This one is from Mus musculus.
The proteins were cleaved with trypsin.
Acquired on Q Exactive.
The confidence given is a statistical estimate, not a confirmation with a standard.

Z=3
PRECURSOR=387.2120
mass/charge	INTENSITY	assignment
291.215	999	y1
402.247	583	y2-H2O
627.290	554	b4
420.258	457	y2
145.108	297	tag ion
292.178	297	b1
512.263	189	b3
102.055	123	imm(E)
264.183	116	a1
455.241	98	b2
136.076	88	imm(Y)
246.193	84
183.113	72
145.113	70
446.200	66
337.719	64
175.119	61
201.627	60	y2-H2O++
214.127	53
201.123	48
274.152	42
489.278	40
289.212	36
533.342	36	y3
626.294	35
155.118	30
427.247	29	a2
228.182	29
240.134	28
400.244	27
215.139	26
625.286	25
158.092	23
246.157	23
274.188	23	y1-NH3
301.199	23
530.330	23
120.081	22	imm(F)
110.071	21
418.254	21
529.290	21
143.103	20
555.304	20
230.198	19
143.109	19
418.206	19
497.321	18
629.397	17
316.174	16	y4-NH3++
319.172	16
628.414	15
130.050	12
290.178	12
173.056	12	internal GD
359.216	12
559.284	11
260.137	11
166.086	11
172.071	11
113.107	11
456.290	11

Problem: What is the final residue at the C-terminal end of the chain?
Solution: K (lysine).

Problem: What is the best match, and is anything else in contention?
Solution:
#1 (+144.10)-FYGDLEK(+144.10): 0.98